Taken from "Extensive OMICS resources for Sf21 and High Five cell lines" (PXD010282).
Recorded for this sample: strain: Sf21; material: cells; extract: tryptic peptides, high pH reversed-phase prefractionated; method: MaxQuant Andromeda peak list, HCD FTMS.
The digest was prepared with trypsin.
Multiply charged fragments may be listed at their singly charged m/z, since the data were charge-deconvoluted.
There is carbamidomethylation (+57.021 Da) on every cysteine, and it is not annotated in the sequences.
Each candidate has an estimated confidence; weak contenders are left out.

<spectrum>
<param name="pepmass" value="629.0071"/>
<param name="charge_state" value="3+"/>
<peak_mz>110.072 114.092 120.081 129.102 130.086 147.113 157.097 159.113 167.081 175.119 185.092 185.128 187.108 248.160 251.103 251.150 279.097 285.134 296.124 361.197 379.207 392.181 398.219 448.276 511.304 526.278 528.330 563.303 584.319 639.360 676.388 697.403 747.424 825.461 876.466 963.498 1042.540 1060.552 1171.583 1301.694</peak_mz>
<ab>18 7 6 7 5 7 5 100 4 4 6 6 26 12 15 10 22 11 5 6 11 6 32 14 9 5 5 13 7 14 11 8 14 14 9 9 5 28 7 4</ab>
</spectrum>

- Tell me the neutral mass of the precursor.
  The neutral mass is 1883.999 Da, from (m/z − 1.00728) × 3.

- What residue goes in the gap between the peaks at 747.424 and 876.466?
  A difference of 129.042 is observed; it matches glutamate (E), residue mass 129.043.

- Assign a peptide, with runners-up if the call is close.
  #1 SVLFHLQPSEALDSLTK (prob. 99%)

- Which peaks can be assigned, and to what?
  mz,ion
110.072,imm H
120.081,imm F
129.102,y1-H2O
130.086,y1-NH3
147.113,y1
157.097,internal PS-CO
159.113,a2
167.081,internal PS-H2O
185.092,internal PS
185.128,internal AL
187.108,b2
248.160,y2
251.150,internal HL
285.134,internal FH
379.207,internal HLQ
398.219,internal LFH
448.276,y4
511.304,internal LFHL
526.278,internal FHLQ
563.303,y5
584.319,b5
676.388,y6
697.403,b6
747.424,y7
825.461,b7
876.466,y8
963.498,y9
1042.540,y10-H2O
1060.552,y10
1171.583,y11-NH3
1301.694,y12

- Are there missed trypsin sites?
  Missed sites: 0.

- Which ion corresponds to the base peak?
  The ion a2 accounts for m/z 159.113: the first 2 residues (SV), charge 1+, minus CO.